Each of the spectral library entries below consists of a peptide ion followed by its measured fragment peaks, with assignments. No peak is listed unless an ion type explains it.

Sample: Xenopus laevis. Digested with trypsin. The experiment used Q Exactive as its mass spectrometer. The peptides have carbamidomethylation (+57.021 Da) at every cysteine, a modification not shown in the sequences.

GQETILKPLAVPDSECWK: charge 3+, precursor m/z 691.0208
147.112	21	y(1)
159.091	22	Imm-W
169.060	39	b(2)-NH3
186.087	50	b(2)
282.180	47	internal-PLA
333.191	24	y(2)
377.111	15	internal-SEC
381.250	19	internal-PLAV
398.166	12	b(4)-H2O
410.275	29	internal-KPLA
461.189	28	y(7)++
493.220	37	y(3)
511.250	14	b(5)-H2O
589.191	12	internal-PDSEC
709.295	64	y(5)
824.320	36	y(6)
921.372	100	y(7)
1051.607	14	b(10)
1301.616	12	y(11)
Est. probability: 99%

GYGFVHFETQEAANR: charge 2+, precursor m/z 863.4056
120.081	100	Imm-F
136.076	51	Imm-Y
158.093	12	y(1)-NH3
175.120	64	y(1)
193.098	34	a(2)
221.093	14	b(2)
278.113	50	b(3)
431.238	14	y(4)
633.310	9	a(6)
661.309	15	b(6)
771.378	7	y(7)-H2O
789.385	37	y(7)
918.433	54	y(8)
1065.495	81	y(9)
1202.549	55	y(10)
1301.605	11	y(11)
Est. probability: 99%

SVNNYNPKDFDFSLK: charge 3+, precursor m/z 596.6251
129.102	36	y(1)-H2O
130.086	11	y(1)-NH3
136.076	45	Imm-Y
147.113	12	y(1)
159.113	100	a(2)
169.098	3	b(2)-H2O
187.108	13	b(2)
226.154	3	internal-PK
229.093	15	internal-NN
260.197	3	y(2)
347.228	3	y(3)
392.154	3	internal-NNY
494.296	10	y(4)
603.277	3	internal-PKDFD
750.345	3	internal-PKDFDF
871.420	3	y(7)
1096.563	10	y(9)
Est. probability: 99%

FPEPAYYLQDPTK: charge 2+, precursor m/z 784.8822
120.081	100	Imm-F
129.102	61	y(1)-H2O
130.086	13	y(1)-NH3
136.075	61	Imm-Y
147.113	22	y(1)
217.133	28	a(2)
245.127	29	b(2)
332.159	16	internal-PAY
345.212	37	y(3)
460.234	8	y(4)
588.297	7	y(5)
701.383	12	y(6)
864.445	9	y(7)
1027.510	7	y(8)
1028.511	7	y(8) iso1
1195.599	18	y(10)
Est. probability: 99%